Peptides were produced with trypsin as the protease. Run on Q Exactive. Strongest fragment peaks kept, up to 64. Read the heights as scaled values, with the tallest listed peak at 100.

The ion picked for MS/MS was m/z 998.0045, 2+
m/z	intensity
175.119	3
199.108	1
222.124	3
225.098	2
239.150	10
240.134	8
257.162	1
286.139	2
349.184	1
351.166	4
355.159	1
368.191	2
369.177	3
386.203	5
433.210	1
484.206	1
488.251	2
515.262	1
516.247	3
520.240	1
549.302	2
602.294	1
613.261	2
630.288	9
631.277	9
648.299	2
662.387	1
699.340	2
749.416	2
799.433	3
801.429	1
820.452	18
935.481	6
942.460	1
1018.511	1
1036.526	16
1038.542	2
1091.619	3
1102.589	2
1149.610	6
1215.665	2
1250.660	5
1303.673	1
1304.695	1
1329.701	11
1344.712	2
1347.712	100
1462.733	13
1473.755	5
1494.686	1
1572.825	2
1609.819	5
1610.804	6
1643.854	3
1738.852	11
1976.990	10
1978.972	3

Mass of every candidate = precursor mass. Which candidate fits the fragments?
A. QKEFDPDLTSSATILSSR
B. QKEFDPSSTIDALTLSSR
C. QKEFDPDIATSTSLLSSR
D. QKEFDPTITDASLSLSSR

Answer: D
How many b and y ions does each candidate match? 10 for A, 10 for B, 11 for C and 17 for D.

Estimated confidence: 99%
What each peak is: 175.119: y1, 199.108: internal PT, 239.150: b2-H2O, 240.134: b2-NH3, 257.162: b2, 349.184: y3, 368.191: b3-H2O, 369.177: b3-NH3, 386.203: b3, 515.262: b4-H2O, 516.247: b4-NH3, 520.240: internal KEFD, 549.302: y5, 630.288: b5-H2O, 631.277: b5-NH3, 648.299: b5, 662.387: y6, 749.416: y7, 820.452: y8, 935.481: y9, 942.460: b8-NH3, 1018.511: y10-H2O, 1036.526: y10, 1149.610: y11, 1250.660: y12, 1329.701: y13-H2O, 1347.712: y13, 1462.733: y14, 1609.819: y15, 1738.852: y16